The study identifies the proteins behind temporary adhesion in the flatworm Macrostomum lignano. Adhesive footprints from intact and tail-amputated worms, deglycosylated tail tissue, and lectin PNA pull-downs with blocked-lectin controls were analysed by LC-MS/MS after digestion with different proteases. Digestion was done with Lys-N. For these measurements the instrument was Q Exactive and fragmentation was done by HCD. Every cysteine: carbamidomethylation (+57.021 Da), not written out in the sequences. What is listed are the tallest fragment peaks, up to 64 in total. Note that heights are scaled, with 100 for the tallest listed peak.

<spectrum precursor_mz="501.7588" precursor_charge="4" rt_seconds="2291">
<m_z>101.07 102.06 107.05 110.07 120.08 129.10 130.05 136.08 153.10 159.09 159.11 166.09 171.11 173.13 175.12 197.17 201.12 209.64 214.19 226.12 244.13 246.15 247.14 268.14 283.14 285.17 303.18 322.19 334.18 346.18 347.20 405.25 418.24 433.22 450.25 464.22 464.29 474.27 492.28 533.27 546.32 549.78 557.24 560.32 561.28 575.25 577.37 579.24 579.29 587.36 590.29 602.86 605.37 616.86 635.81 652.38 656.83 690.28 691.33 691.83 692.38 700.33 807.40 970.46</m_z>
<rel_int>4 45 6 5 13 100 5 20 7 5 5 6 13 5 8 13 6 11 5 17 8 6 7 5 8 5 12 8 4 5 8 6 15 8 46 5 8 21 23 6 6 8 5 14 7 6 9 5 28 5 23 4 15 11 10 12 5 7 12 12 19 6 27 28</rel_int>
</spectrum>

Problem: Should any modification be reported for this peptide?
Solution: No reportable modification.

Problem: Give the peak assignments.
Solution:
mz,ion
166.09,y1+
322.19,y2+
450.25,y3+
579.29,y4+
692.38,y5+
807.40,y6+
970.46,y7+
549.78,y8++
635.81,y10++
700.33,y11++
405.25,b3+
492.28,b4+
605.37,b5+
656.83,b11++
433.22,y3-NH3+
561.28,y4-H2O+
691.33,y11-H2O++
474.27,b4-H2O+
587.36,b5-H2O+
214.19,a2+
464.29,a4+
577.37,a5+
173.13,SL-CO internal
201.12,SL internal
244.13,DK internal
285.17,QR internal
464.22,GDKY internal
101.07,immonium Q
102.06,immonium E
120.08,immonium F
136.08,immonium Y
691.83,y11-H2O++ iso1

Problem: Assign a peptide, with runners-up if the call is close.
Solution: KIYSLEGDKYDLEQRF
Match probability: 99%

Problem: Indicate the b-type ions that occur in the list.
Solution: b3, b4, b5 and b11.

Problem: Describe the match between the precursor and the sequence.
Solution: Using the theoretical m/z of 501.7573, one obtains an error of +3.0 ppm.